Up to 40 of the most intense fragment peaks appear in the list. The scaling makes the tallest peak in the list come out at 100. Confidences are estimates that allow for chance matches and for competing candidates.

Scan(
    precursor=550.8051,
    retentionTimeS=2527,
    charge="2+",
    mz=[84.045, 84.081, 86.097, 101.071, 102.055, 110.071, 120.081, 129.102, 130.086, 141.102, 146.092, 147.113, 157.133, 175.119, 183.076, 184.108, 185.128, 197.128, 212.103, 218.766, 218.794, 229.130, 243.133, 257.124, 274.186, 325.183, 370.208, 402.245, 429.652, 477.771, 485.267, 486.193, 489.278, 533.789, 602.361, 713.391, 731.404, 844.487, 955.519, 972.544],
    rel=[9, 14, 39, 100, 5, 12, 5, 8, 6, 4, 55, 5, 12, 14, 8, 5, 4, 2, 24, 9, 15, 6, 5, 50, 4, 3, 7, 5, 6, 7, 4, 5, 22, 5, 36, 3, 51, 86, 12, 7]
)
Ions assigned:
m/z 175.12: y1+ +R
m/z 274.19: y2+ +V
m/z 402.25: y3+ +Q
m/z 489.28: y4+ +S
m/z 602.36: y5+ +L
m/z 731.40: y6+ +E
m/z 844.49: y7+ +L
m/z 972.54: y8+ +Q
m/z 257.12: b2+ +[+57.0215]-AQ
m/z 370.21: b3+ +L
m/z 713.39: y6-H2O+
m/z 955.52: y8-NH3+
m/z 477.77: y8-H2O++
m/z 101.07: a1+
m/z 229.13: a2+
m/z 243.13: LE internal
m/z 84.05: immonium E-H2O
m/z 86.10: immonium L/I
m/z 102.06: immonium E
Proposed sequence: [+57.0215]-AQLELSQVR (90%)
Modifications: carbamidomethylation on the N-terminus
Molecular formula: C46H81N15O16
Precursor mass error: -2.7 ppm
Share of listed intensity explained: 69%
Cleavages seen: 8 of 8
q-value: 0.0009
Precursor neutral mass: 1099.596 Da
Stretches of unproven order: none

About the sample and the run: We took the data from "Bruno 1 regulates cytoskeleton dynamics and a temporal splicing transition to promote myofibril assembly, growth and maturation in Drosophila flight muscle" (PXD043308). Sample organism: Drosophila melanogaster. Recorded for this sample: material: flight muscle. Digestion of the proteins employed trypsin. Fragmentation was carried out by HCD, with Q Exactive HF as the instrument.